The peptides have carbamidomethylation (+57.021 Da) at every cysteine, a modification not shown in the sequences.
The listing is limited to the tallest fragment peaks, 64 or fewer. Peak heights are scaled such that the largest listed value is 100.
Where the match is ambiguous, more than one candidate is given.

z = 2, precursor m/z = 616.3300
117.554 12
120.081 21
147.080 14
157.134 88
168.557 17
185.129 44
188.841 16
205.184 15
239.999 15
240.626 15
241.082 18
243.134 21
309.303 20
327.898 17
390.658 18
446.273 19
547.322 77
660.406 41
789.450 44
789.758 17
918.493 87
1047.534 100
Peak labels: y4 = 446.27; y5 +T = 547.32; y6 +I = 660.41; y7 +E = 789.45; y8 +E = 918.49; y9 +E = 1047.53; b2 +AL = 185.13; a2 = 157.13; LE internal = 243.13
Candidate peptides: {"ALEEEITTGLR": "99%"}
Modifications: none
Chemical formula: C52H90N14O20
Mass error: -0.1 ppm
Matched intensity: 71%
Bond coverage: 6 of 10
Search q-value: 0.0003
From protein: H(+)-transporting two-sector ATPase (PBANKA_1410400, A0A509ARF6)
Order not fixed by the main ion series: A1-L2, T8-R11

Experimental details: Biological source: Plasmodium berghei ANKA. Protease for the digest: trypsin. These spectra were measured on Orbitrap Fusion Lumos.